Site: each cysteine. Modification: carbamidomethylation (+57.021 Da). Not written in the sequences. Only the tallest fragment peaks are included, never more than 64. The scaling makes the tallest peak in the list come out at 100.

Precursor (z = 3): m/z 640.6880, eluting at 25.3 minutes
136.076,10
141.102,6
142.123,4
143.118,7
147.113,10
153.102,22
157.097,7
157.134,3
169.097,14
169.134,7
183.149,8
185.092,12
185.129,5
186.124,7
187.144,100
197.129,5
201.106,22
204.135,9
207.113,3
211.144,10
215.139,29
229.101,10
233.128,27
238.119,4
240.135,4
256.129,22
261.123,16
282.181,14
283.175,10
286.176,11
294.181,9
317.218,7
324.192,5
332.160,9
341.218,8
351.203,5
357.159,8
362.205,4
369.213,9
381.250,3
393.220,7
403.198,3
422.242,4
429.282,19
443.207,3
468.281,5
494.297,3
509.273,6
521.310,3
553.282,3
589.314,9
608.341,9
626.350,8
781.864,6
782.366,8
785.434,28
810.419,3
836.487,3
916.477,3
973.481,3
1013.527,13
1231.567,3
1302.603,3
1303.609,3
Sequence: SPAIVSAPLAPMPVCPGKK
Match probability: 0.98
Explained intensity: 34% | Backbone bonds with an ion: 12 of 18 | Observed mass: 1919.042 Da | Cleavage: one end was not made by the enzyme
Marked peaks: y7 = 785.434, b3 = 256.129, y4 = 429.282, internal PAI = 282.181, y9 = 1013.527, b2 = 185.092, internal PGK = 283.175, y1 = 147.113, y5 = 589.314, b7-H2O = 608.341, b4 = 369.213, b7 = 626.350, a4 = 341.218, internal PVC = 357.159, a2 = 157.097, y7 2+ = 393.220, b5 = 468.281, b4-H2O = 351.203, b3-H2O = 238.119, internal PAIV = 381.250, internal CPGK = 443.207, b9 = 836.487, y8 = 916.477

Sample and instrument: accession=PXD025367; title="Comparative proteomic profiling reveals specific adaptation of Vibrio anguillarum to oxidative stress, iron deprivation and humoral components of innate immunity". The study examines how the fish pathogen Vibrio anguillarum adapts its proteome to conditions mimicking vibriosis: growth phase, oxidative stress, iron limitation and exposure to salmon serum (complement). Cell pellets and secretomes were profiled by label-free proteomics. Experimental condition: organism: Vibrio anguillarum. Proteins were digested with trypsin. Peptides were fragmented with HCD and the spectra were recorded on Q Exactive.